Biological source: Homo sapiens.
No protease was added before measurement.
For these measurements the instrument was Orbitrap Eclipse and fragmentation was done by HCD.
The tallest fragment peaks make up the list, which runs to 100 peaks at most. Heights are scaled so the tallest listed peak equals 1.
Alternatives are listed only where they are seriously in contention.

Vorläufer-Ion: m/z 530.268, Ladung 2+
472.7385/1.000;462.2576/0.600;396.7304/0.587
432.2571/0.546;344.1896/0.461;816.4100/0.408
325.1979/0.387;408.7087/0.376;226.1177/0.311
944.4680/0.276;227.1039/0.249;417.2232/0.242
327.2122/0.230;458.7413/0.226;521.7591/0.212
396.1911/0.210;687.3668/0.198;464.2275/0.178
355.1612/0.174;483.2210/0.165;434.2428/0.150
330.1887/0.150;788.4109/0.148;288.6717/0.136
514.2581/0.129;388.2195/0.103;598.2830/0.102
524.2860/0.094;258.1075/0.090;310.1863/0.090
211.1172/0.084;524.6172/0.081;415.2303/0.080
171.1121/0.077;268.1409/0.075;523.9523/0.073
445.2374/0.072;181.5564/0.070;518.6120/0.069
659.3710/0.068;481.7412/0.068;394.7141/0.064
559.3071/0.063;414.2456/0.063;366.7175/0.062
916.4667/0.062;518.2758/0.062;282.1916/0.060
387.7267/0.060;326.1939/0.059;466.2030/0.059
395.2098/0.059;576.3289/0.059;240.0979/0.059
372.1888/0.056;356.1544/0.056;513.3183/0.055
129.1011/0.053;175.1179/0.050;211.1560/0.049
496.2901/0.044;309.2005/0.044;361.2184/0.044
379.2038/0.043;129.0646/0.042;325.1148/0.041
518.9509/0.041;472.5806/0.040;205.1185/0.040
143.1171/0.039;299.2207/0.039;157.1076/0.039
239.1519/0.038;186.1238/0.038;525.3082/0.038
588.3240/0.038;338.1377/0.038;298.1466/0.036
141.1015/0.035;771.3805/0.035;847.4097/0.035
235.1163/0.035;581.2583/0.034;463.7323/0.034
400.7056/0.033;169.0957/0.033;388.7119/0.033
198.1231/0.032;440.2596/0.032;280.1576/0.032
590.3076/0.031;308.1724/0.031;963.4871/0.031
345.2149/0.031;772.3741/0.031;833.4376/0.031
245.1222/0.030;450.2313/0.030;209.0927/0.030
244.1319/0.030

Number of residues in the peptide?
It has 9 residues.

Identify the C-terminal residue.
It is proline (P).

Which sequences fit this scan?
* PARHPQEQP (almost certain)

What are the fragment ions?
a2+ = 141.1015, b2+ = 169.0957, y2-H2O+ = 226.1177, y2-NH3+ = 227.1039, internal HP = 235.1163, internal QE-H2O = 240.0979, y2+ = 244.1319, internal QE = 258.1075, b5++ = 280.1576, b3-NH3+ = 308.1724, b3+ = 325.1979, b6++ = 344.1896, y3-H2O+ = 355.1612, b7++ = 408.7087, b4+ = 462.2576, b8-H2O++ = 463.7323, b8-NH3++ = 464.2275, b8++ = 472.7385, y8++ = 481.7412, y4-H2O+ = 483.2210, precursor-NH3++ = 521.7591, b5+ = 559.3071, y5-NH3+ = 581.2583, y5+ = 598.2830, a6+ = 659.3710, b6+ = 687.3668, a7+ = 788.4109, b7+ = 816.4100, b8+ = 944.4680

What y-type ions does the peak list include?
y2, y5 and y8.

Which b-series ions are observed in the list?
b2, b3, b4, b5, b6, b7 and b8.